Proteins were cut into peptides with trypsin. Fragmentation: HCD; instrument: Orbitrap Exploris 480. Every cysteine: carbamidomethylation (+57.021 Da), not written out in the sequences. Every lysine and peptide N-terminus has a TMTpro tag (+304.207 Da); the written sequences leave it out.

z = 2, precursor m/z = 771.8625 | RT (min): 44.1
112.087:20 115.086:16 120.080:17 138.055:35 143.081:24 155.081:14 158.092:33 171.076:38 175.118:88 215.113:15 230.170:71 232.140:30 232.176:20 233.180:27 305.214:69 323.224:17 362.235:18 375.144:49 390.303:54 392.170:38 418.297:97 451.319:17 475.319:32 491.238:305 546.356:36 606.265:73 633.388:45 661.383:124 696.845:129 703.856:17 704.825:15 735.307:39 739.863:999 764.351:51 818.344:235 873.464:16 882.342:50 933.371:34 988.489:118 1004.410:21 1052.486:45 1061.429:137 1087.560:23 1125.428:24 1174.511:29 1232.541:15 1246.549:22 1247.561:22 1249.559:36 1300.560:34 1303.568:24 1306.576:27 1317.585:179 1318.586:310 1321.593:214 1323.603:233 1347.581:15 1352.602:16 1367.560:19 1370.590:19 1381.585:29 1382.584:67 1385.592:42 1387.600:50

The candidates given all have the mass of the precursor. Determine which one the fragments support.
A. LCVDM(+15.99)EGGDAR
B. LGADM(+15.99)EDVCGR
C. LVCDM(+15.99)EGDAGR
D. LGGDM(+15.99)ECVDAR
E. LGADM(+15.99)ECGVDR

Candidate B: LGADM(+15.99)EDVCGR. The counts of b and y ions that match are 3 for A, 13 for B, 4 for C, 4 for D and 9 for E.

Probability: 99%
Matched peaks: 739.863 is precursor-CH4SO++; 491.238 is y4; 818.344 is y7-CH4SO; 1061.429 is y10-CH4SO; 661.383 is b4; 988.489 is b7-CH4SO; 418.297 is b1; 175.118 is y1; 606.265 is y5; 305.214 is cleaved tag; 390.303 is a1; 882.342 is y7; 375.144 is y3-NH3; 633.388 is a4; 1052.486 is b7; 735.307 is y6; 392.170 is y3; 546.356 is b3; 933.371 is y8-CH4SO; 158.092 is y1-NH3; 475.319 is b2; 232.140 is y2; 1125.428 is y10; 1087.560 is b8-CH4SO; 1004.410 is y9-CH4SO; 112.087 is R-NH3 immonium; 873.464 is b6-CH4SO; 215.113 is y2-NH3